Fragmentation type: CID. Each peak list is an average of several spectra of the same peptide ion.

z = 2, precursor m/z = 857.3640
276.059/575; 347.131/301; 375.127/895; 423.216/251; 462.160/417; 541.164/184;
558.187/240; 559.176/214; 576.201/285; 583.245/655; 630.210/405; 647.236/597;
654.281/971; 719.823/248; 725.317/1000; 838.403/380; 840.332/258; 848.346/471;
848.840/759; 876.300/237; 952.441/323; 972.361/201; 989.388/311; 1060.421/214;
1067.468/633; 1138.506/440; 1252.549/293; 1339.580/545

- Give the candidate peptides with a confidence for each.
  {"C(+57.02)DVSNADNLAAC(+57.02)FEK": 0.99}

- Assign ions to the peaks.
  423.216 (y3), 583.245 (y4), 654.281 (y5), 725.317 (y6), 838.403 (y7), 952.441 (y8), 1067.468 (y9), 1138.506 (y10), 1252.549 (y11), 1339.580 (y12), 719.823 (y13²⁺), 276.059 (b2), 375.127 (b3), 462.160 (b4), 576.201 (b5), 647.236 (b6), 876.300 (b8), 989.388 (b9), 1060.421 (b10), 558.187 (b5-H2O), 559.176 (b5-NH3), 630.210 (b6-NH3), 972.361 (b9-NH3), 347.131 (a3), 848.346 (parent-H2O²⁺), 848.840 (parent-NH3²⁺)

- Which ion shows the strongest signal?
  The ion y6 accounts for m/z 725.317: the last 6 residues (AACFEK), charge 1+.

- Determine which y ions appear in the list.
  y3, y4, y5, y6, y7, y8, y9, y10, y11, y12 and y13.

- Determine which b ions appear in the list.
  b2, b3, b4, b5, b6, b8, b9 and b10.

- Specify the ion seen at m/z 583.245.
  The peak at m/z 583.245 belongs to y4, i.e. the last 4 residues (CFEK), charge 1+.